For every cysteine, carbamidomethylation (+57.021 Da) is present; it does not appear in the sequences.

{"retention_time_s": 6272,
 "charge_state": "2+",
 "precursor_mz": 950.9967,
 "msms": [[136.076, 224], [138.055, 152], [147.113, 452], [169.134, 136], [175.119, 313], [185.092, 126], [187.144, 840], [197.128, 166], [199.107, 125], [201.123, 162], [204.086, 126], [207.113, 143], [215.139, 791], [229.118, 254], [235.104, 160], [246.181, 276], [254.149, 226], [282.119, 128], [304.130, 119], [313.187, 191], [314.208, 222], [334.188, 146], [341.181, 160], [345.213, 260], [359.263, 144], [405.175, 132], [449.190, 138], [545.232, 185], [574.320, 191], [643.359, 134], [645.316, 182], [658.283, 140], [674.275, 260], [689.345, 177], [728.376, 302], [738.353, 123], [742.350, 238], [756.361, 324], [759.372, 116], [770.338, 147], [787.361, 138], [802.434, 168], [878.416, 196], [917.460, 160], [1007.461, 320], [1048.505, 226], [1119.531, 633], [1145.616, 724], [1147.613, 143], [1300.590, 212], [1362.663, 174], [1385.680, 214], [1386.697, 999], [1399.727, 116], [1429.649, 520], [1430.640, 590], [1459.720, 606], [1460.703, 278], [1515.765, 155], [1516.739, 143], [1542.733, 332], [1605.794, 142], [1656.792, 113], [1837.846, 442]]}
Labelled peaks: 147.113 -> y1 +K, 246.181 -> y2 +V, 359.263 -> y3 +L, 1145.616 -> y10, 235.104 -> b2 +FS, 756.361 -> b7, 1300.590 -> b12, 1429.649 -> b13 +E, 1542.733 -> b14 +I, 304.130 -> b3-18, 405.175 -> b4-18, 738.353 -> b7-18, 207.113 -> a2, 334.188 -> int(PVH), 545.232 -> int(PFAND), 674.275 -> int(PFANDE), 1430.640 -> b13 13C
Candidates, best first:
1. FSSTPVHPFANDEILVK [0.90]
Mods: none
Stretches of unproven order: F1-S2, S3-H7, P8-D12
Looks chimeric with: TIVEPSGVAMDIDQTPTK/2 at m/z 951.48, with 215.139 -> b2, 314.208 -> b3, 345.213 -> y3, 574.320 -> y5, 689.345 -> y6, 917.460 -> y8, 1119.531 -> y10

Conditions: Source organism: Schistosoma mansoni. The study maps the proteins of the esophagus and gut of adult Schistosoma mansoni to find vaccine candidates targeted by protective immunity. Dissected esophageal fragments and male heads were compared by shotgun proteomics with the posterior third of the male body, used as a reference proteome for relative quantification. Experimental condition: material: male head; time: adult, 45 days after mouse infection; sex: male. For digestion, trypsin was used.